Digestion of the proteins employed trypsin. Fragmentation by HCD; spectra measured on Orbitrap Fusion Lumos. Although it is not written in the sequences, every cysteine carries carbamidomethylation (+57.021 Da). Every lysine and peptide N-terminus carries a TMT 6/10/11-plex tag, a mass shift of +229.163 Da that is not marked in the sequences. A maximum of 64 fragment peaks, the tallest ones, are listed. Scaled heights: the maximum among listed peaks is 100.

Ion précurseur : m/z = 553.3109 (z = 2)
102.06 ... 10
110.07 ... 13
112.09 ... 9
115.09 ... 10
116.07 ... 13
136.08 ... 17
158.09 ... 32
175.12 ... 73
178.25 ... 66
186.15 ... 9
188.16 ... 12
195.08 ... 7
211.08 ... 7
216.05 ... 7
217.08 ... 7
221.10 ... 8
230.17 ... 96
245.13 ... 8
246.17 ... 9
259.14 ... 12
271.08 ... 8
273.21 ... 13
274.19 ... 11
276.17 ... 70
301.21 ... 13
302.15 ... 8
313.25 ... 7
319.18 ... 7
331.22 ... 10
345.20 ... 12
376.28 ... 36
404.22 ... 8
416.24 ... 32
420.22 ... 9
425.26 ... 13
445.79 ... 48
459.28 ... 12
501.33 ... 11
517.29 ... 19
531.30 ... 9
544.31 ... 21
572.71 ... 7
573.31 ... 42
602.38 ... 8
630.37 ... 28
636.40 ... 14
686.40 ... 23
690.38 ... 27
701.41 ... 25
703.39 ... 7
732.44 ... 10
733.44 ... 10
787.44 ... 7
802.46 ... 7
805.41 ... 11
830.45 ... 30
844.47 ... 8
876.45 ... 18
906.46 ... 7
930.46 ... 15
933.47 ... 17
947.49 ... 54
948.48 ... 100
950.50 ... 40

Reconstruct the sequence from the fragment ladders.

Neutral mass 1104.607 Da (precursor m/z 553.3109, 2+).

y fragments, read from the C-terminus, starting with one water and one proton (19.018):
y1 175.12: +156.10 = R
y2 276.17: +101.05 = T
y(n) 690.38: +414.21 = unidentified residues
y(n) 805.41: +115.03 = D
From: last y ion; to: whole peptide (MH+); difference: 300.20 = A with the terminal +229.16

The b series goes from the N-terminus, and its starting value is a proton (1.007):
b1 301.21: +300.20 = A with the terminal +229.16
b2 416.24: +115.03 = D
b3 517.29: +101.05 = T
b4 630.37: +113.08 = L/I
b5 701.41: +71.04 = A
b6 830.45: +129.04 = E
How far from the last b ion to MH+ minus water? 257.15 = possibly R + T (order not shown)

Result: ADTLAETR, 1104.598 Da (calculated). Note that the steps do not separate L from I.

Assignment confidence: confident
Identified fragments: 175.12 = y1; 276.17 = y2; 690.38 = y6; 805.41 = y7; 301.21 = b1; 416.24 = b2; 517.29 = b3; 630.37 = b4; 701.41 = b5; 830.45 = b6; 158.09 = y1-NH3; 259.14 = y2-NH3; 273.21 = a1; 602.38 = a4; 802.46 = a6; 544.31 = p-H2O++; 102.06 = E immonium; 112.09 = R-NH3 immonium; 230.17 = intact tag